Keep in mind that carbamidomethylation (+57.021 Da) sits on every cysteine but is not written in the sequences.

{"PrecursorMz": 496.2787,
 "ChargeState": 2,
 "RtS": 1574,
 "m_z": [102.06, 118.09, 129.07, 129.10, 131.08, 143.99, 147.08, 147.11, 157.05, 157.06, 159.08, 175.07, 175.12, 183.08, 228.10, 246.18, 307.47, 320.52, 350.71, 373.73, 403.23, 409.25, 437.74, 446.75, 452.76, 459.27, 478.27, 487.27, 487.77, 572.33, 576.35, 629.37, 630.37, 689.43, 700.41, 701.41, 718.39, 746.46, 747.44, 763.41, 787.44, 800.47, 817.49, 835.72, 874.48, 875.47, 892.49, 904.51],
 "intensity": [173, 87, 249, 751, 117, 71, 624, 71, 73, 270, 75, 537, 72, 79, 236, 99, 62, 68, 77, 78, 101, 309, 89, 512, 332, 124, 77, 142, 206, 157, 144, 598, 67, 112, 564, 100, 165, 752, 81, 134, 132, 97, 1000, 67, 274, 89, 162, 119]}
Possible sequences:
* SSAGLRSSKV (secure)
Formula: C40H74N14O15; Theoretical neutral mass: 990.5458 Da; Error: -3.0 ppm; Intensity explained: 57%; Bond coverage: 7 of 9; Taxon: Saccharomyces cerevisiae; Neutral mass: 990.543 Da
Fragment matches: y1 118.09, int(AG) 129.07, int(SA-CO) 131.08, a2 147.08, b2-H2O 157.06, int(SA) 159.08, b2 175.07, b3-H2O 228.10, y2 246.18, y7²⁺ 373.73, y8²⁺ 409.25, b9²⁺ 437.74, y9²⁺ 452.76, int(RSSK) 459.27, p-H2O²⁺ 487.27, p-NH3²⁺ 487.77, y5 576.35, y6 689.43, y7 746.46, y8-NH3 800.47, y8 817.49, b9 874.48, y9 904.51

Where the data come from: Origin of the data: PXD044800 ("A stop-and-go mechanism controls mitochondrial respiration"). Biological source: Saccharomyces cerevisiae. Recorded for this sample: material: mitochondria. Enzymatic digestion was performed using trypsin. These spectra were measured on Orbitrap Exploris 480.